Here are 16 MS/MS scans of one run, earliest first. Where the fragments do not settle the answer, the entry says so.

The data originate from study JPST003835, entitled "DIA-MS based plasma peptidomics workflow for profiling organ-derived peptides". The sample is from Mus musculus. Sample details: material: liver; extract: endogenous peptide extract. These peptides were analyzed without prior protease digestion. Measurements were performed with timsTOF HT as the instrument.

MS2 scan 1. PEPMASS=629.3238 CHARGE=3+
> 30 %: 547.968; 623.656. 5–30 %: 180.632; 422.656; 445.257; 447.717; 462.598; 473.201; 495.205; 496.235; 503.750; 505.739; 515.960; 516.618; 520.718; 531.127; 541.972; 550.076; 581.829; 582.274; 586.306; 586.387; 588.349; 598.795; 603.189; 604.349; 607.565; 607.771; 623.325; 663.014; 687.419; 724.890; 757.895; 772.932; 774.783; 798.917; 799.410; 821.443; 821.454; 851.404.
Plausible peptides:
- EDPPDQKTSPSGKSATLK: 60%
- none of these: 40%
Matched peaks: y16^3+ = 547.968; y17^3+ = 586.306; prec-H2O^3+ = 623.325; prec-NH3^3+ = 623.656; y15^2+ = 772.932; y16^2+ = 821.443

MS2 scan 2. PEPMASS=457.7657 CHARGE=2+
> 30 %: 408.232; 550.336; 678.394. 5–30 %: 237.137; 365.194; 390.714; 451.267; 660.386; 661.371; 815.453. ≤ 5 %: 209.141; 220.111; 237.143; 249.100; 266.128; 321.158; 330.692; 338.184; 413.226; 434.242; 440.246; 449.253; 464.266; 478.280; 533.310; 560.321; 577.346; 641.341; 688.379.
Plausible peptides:
- VHTIKGLM(+15.99): 90%
- VHQVLYR: 5%
Matched peaks, taking the likeliest candidate: a2 = 209.141; b2 = 237.137; y6-H2O^2+ = 330.692; b3 = 338.184; y7^2+ = 408.232; prec-NH3^2+ = 449.253; b4 = 451.267; y4 = 464.266; y5-NH3 = 560.321; y5 = 577.346; y6-H2O = 660.386; y6-NH3 = 661.371; y6 = 678.394; y7 = 815.453

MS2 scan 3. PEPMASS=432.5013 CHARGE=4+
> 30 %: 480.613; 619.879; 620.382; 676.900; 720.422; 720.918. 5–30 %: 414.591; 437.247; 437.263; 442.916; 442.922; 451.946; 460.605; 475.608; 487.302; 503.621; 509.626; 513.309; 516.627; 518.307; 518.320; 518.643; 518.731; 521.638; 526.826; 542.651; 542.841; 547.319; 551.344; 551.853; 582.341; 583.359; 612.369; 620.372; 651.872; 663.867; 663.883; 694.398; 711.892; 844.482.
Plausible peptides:
- SSLSNHKYVPRRAVL: 95%
Matched peaks: y12^3+ = 480.613; y8^2+ = 487.302; y13^3+ = 518.307; y9-NH3^2+ = 542.841; y14^3+ = 547.319; y9^2+ = 551.344; y10^2+ = 619.879; y10^2+ 13C = 620.382; y11^2+ = 676.900; y12^2+ = 720.422; y12^2+ 13C = 720.918

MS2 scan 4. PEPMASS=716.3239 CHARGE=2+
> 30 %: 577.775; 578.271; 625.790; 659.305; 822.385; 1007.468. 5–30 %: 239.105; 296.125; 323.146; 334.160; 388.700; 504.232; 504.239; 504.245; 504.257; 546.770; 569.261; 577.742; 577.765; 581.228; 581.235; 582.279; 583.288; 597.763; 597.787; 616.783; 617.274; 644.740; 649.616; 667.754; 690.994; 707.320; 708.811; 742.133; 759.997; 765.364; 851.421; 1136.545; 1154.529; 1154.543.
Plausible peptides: none found

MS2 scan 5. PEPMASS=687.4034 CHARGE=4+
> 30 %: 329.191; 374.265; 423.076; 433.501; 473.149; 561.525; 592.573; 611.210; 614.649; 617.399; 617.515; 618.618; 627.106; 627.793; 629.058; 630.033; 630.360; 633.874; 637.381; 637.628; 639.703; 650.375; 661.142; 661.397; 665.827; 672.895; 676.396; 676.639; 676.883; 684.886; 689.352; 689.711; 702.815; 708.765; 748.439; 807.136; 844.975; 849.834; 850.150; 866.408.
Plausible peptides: no peptide assigned

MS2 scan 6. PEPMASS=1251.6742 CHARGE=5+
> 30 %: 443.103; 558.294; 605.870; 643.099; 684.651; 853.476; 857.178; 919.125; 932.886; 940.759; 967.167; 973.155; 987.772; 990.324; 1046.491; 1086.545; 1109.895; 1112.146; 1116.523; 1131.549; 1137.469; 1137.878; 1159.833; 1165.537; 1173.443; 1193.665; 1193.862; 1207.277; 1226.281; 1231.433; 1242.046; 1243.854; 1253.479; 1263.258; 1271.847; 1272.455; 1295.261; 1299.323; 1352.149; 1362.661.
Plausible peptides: no peptide assigned

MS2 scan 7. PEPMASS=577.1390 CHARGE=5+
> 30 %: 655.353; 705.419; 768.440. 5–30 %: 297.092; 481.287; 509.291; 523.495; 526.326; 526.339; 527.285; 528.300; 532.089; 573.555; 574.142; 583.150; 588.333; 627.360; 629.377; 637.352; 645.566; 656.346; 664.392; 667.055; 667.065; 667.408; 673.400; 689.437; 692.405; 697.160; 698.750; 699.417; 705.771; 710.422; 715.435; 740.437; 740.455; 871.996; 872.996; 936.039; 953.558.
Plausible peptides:
- EIRQQIPILKQKRADLYTVESKKP: 60%
- none of these: 40%
Matched peaks: b4-H2O = 509.291; b4 = 527.285; y5 = 588.333; a5 = 627.360; b5-H2O = 637.352; b5 = 655.353; b17^3+ = 698.750; y18^3+ = 705.419; b6 = 768.440

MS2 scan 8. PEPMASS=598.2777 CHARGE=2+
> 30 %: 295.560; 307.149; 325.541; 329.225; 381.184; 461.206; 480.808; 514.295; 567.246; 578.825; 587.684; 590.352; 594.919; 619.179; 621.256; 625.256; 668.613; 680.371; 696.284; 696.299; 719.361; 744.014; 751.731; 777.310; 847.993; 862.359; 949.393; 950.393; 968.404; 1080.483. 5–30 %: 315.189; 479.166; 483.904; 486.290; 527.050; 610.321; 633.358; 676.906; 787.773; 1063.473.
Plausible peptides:
- GPPEEDAPSSLP: 90%
Matched peaks: b4 = 381.184; b6 = 625.256; b7 = 696.284; b9-H2O = 862.359; b10-H2O = 949.393; b10-H2O 13C = 950.393; b11 = 1080.483

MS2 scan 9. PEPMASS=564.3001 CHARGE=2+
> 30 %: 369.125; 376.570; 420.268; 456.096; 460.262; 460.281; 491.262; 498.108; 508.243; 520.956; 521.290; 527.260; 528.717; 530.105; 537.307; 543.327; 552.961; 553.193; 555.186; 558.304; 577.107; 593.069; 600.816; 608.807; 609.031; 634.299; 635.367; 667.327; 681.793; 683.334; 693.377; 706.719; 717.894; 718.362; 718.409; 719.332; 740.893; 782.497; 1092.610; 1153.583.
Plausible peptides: no peptide assigned

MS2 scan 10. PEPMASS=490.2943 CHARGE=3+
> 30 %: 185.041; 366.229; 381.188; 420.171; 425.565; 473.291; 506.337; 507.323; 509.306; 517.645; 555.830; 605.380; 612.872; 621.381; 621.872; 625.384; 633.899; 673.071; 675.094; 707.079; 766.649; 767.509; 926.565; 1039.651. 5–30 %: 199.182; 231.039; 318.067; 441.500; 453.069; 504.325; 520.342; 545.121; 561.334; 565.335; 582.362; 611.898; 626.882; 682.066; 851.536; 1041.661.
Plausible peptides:
- NIILKKGTLDLGPS: 80%
- none of these: 20%
Matched peaks: y11-H2O^2+ = 555.830; b11^2+ = 605.380; y12-NH3^2+ = 612.872; y12^2+ = 621.381; b12-NH3^2+ = 625.384; b12^2+ = 633.899; b7 = 767.509; b8-NH3 = 851.536

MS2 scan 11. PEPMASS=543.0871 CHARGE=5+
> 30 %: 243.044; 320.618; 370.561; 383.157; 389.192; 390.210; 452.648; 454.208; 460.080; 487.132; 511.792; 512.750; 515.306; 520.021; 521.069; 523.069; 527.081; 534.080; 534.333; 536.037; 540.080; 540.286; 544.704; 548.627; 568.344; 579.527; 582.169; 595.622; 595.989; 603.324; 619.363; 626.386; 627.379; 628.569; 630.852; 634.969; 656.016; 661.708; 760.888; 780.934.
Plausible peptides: not identified

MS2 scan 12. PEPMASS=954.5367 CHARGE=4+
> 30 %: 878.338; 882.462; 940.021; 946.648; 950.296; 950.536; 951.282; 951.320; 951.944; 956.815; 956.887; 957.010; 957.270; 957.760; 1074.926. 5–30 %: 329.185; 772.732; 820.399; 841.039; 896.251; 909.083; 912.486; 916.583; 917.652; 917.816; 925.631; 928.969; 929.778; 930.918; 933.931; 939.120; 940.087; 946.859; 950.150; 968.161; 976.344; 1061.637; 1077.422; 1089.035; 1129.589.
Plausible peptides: none found

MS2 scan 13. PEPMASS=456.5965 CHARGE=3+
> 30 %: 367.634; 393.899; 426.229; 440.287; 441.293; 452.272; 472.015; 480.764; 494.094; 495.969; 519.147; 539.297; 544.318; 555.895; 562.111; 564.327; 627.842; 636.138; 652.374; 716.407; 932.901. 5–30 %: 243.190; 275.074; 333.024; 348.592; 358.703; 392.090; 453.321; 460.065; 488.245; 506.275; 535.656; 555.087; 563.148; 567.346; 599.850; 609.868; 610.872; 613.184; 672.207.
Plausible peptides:
- LGRLPDPLLKDM: 80%
- none of these: 20%
Matched peaks: y6^2+ = 358.703; y4-H2O = 488.245; PLLKD internal = 567.346; b11^2+ = 609.868; y11^2+ = 627.842; b6 = 652.374; y6 = 716.407

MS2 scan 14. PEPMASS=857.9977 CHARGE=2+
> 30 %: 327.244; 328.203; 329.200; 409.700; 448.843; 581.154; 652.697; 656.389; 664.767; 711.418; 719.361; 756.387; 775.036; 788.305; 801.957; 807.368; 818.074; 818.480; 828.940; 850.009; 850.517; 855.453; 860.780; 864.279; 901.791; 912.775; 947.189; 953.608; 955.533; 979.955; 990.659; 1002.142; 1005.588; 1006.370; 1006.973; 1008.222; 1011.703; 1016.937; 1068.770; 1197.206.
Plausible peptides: none found

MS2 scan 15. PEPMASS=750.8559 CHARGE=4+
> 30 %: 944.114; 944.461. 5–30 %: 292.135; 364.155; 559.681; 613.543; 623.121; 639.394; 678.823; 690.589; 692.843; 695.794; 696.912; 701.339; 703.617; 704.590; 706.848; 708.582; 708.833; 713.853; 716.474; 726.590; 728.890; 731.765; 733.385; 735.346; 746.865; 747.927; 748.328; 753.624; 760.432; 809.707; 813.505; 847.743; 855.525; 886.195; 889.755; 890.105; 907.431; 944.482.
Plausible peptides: no peptide assigned

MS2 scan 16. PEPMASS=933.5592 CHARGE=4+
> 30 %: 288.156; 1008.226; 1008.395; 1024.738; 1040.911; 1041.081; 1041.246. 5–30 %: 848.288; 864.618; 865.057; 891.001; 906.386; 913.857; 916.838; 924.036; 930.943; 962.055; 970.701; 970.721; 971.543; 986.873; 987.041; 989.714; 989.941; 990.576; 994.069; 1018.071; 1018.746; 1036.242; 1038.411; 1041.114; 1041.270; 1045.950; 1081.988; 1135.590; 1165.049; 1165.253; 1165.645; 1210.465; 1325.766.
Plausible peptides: unidentified